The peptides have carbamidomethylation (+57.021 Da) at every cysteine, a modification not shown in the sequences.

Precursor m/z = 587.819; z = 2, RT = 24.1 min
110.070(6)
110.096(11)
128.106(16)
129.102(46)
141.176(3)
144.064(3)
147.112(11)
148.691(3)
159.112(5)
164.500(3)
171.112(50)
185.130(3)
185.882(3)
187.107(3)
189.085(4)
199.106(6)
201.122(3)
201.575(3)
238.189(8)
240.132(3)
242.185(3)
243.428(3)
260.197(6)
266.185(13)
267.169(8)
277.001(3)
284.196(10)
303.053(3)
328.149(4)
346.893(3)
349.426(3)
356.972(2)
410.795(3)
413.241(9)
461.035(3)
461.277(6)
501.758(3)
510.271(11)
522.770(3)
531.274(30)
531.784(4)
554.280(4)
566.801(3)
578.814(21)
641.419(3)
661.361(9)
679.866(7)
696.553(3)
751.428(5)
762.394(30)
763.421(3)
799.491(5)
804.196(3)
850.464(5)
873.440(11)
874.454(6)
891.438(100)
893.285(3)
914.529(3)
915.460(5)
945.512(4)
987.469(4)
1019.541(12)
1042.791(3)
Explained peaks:
ion	m/z
y(1)+ +K	147.112
y(2)+ +L	260.197
y(4)+ +NS	461.277
y(6)+ +AE	661.361
y(7)+ +T	762.394
y(8)+ +E	891.438
y(9)+ +K	1019.541
y(9)++	510.271
b(2)+ +[+42.0106]-LK	284.196
b(3)+ +E	413.241
y(1)-H2O+	129.102
y(2)-H2O+	242.185
y(8)-H2O+	873.440
y(9)-NH3++	501.758
b(2)-H2O+	266.185
b(2)-NH3+	267.169
a(1)+	128.106
precursor-H2O++	578.814
int. SL	201.122
Proposed sequence: [+42.0106]-LKETAENSLK [99%]
Mods: acetylation on the N-terminus
Theoretical neutral mass: 1173.6241 Da
Matched intensity: 57%
Bond coverage: 7 of 9
Protein match: Heat shock protein 105 kDa (HSPH1, Q92598)
Residues: 125-134
Species: Homo sapiens

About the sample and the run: Biological source: Homo sapiens. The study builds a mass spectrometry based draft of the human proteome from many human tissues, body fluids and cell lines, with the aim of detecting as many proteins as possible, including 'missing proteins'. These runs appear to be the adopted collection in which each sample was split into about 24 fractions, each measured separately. For digestion, trypsin was used. Fragmented by HCD.